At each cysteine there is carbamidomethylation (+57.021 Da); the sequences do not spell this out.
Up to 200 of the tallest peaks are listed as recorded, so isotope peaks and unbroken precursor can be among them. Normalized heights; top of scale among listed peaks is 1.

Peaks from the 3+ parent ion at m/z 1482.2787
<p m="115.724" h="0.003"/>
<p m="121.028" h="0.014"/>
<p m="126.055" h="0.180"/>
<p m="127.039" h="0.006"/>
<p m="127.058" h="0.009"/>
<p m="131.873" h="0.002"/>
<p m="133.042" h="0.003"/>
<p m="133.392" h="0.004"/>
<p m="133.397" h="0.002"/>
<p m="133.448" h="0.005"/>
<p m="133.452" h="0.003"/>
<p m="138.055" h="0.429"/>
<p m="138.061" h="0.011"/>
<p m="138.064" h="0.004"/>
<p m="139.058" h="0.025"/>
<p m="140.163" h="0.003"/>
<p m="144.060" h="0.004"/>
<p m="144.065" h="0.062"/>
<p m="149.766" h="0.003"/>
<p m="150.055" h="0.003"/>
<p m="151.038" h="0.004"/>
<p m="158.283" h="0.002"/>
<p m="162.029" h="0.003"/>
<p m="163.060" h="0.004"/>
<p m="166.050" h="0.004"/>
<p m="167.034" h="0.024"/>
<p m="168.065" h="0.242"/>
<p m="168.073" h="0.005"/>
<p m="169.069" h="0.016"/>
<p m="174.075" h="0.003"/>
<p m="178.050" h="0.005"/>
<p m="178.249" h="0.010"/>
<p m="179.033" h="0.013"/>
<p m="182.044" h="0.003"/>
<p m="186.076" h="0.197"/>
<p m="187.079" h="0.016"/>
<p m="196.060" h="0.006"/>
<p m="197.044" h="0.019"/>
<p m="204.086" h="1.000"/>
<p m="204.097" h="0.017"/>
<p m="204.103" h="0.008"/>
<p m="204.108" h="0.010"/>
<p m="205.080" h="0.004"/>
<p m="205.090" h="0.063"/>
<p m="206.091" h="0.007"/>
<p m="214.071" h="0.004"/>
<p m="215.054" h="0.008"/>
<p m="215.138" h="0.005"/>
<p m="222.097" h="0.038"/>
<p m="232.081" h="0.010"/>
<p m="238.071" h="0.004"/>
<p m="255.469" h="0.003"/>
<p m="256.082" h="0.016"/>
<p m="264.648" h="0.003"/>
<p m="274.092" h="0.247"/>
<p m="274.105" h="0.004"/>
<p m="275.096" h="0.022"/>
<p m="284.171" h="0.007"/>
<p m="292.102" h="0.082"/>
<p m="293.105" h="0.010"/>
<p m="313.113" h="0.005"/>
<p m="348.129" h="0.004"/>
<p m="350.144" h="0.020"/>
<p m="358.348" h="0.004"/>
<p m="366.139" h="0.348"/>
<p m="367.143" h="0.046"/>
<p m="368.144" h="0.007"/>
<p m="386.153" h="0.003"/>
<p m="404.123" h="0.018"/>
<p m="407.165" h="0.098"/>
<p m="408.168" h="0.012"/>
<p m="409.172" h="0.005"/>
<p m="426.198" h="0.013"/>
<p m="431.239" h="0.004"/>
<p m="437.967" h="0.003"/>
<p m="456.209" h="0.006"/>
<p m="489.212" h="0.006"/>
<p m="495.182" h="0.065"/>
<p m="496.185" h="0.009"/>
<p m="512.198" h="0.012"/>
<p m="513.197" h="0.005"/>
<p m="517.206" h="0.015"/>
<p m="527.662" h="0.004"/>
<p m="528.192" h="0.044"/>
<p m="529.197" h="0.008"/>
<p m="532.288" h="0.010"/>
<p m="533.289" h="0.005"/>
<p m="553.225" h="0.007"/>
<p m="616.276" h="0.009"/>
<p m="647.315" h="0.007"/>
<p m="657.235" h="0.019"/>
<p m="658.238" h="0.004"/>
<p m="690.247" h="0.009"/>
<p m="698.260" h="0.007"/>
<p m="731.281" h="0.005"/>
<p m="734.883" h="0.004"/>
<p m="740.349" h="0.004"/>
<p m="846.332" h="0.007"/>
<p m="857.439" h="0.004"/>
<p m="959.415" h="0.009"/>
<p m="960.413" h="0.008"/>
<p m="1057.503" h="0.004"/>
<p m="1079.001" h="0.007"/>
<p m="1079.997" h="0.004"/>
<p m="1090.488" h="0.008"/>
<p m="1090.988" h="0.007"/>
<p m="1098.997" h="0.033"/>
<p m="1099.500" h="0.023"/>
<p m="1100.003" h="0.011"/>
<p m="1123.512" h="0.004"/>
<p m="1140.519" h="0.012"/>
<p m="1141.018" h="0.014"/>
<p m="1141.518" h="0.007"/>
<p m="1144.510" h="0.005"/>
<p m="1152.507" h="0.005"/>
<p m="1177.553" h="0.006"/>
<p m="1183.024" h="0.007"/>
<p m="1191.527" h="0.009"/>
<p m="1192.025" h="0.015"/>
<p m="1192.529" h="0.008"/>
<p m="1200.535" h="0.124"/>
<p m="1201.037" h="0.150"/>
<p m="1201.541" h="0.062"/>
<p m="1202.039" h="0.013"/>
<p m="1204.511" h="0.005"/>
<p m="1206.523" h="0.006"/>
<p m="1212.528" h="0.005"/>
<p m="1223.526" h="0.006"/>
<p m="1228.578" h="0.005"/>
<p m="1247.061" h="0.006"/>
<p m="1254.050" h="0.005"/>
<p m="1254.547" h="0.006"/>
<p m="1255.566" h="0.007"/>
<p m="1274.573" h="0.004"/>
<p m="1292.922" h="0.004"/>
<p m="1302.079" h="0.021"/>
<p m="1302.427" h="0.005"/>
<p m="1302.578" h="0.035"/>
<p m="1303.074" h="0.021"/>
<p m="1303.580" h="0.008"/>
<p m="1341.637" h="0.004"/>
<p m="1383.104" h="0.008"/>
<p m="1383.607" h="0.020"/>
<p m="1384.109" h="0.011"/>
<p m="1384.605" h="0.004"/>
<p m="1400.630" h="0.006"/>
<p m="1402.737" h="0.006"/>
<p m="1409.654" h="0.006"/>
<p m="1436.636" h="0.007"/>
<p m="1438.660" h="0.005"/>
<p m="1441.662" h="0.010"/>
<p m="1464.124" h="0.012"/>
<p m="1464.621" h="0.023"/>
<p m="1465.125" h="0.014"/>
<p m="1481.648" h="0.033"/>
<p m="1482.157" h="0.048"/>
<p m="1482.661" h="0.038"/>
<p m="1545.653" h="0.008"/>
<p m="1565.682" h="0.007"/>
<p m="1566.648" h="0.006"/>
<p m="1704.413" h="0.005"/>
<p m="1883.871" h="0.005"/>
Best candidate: no reliable match

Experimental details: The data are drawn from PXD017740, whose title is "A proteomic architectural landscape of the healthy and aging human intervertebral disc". Sampled organism(s): Homo sapiens. Spatial proteomics of human lumbar intervertebral discs from a young and an aged cadaver, sampling 11 locations (outer and inner annulus fibrosus, nucleus pulposus and transition zone) across three disc levels to build a reference proteome and describe age-related changes. Conditions of this sample: material: intervertebral disc; extract: 4M guanidine hydrochloride extract, tryptic peptides; fraction: high pH reversed-phase fraction 2. The digestion used trypsin. These are HCD spectra acquired on Orbitrap Fusion Lumos.